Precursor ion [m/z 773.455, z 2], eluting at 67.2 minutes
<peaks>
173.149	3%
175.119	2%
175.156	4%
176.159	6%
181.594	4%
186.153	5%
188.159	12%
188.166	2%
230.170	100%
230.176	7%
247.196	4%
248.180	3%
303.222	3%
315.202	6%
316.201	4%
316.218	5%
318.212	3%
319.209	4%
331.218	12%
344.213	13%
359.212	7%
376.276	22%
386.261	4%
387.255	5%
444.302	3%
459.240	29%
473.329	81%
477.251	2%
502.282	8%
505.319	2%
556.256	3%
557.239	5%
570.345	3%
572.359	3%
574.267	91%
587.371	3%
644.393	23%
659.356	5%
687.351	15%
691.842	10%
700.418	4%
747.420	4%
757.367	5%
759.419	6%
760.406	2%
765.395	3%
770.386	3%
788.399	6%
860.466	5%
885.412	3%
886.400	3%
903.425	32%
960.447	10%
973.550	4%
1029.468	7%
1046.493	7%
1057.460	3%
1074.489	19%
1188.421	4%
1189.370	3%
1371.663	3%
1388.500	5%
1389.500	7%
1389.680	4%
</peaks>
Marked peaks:
m/z 230.17: intact tag
m/z 303.22: a1
m/z 331.22: b1
m/z 376.28: y1
m/z 444.30: b2
m/z 505.32: y2
m/z 572.36: b3
m/z 700.42: b4
m/z 747.42: y4
Top candidate: [+229.1629]-TIQQVNQEK[+229.1629] (0.90)
PTMs: a TMT 6/10/11-plex tag on the N-terminus and a TMT 6/10/11-plex tag on K9
Elemental formula: C61[13C]8H118N16[15N]2O21
Calculated mass: 1544.8928 Da
Explained intensity: 23%
Residues the ladder does not order: N6-Q7
Probably mixed in: [+229.1629]-NDDITDGNPK[+229.1629], charge 2, m/z 773.91; its peaks: b2 459.24, y2 473.33, b3 574.27, y3 587.37, y4 644.39, b4 687.35, y5 759.42, b5 788.40, y6 860.47, b6 903.43, b7 960.45, y7 973.55, b8 1074.49

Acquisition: Sample origin: Sus scrofa domesticus. Sample details: material: lung tissue; tmt mix: control and hydrogen sulfide inhalation lung samples; fraction: fraction 4. The protease used was trypsin. Run on Orbitrap Fusion Lumos, fragmented with HCD.